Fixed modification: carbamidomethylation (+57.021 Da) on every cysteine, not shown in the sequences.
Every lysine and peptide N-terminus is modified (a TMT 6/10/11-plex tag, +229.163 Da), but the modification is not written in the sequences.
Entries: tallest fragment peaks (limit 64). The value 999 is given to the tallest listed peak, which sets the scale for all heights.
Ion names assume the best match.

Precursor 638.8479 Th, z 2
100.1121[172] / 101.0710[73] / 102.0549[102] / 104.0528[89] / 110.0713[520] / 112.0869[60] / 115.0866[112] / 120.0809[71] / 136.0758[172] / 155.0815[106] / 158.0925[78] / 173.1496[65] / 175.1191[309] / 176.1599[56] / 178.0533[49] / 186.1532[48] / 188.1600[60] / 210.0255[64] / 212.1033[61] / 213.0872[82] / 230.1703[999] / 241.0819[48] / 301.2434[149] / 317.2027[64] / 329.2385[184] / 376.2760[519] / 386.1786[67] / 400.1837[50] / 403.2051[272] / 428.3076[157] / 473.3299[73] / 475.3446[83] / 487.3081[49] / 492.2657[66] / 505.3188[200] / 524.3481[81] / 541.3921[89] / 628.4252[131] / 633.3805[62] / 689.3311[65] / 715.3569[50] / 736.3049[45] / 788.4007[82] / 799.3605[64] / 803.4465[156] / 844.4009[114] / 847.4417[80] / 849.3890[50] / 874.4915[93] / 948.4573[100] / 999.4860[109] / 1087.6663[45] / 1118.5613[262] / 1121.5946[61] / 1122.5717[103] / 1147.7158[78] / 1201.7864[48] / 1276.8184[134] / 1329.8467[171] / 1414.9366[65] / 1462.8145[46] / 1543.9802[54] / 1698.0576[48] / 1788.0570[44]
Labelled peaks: y1 +R 175.1191; y3 +NN 403.2051; y6 +SMD 736.3049; y7 +L 849.3890; y8 +V 948.4573; b1 +V 329.2385; b2 +V 428.3076; b3 +L 541.3921; b4 +S 628.4252; b6 +MD 874.4915; y1-17 158.0925; y3-17 386.1786; a1 301.2434; imm M 104.0528; imm R-17 112.0869; intact tag 230.1703
Peptide call: VVLSMDNNR (0.99)
Formula: C50[13C]4H94N15[15N]O17S
Precursor error: +0.3 ppm
Matched intensity: 37%
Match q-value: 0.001
Measured neutral mass: 1275.681 Da
Termini: one end was not made by the enzyme
Order not fixed by the main ion series: M5-D6

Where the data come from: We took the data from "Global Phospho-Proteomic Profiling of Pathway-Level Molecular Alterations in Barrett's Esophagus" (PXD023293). Source species: Homo sapiens. Recorded for this sample: material: esophageal biopsy; multiplexed: Barrett's esophagus, paired adjacent normal and non-Barrett's control biopsies. The digest was prepared with trypsin. For these measurements the instrument was Q Exactive HF-X. Fragment m/z values are singly charged equivalents where a charge could be assigned, and as recorded otherwise.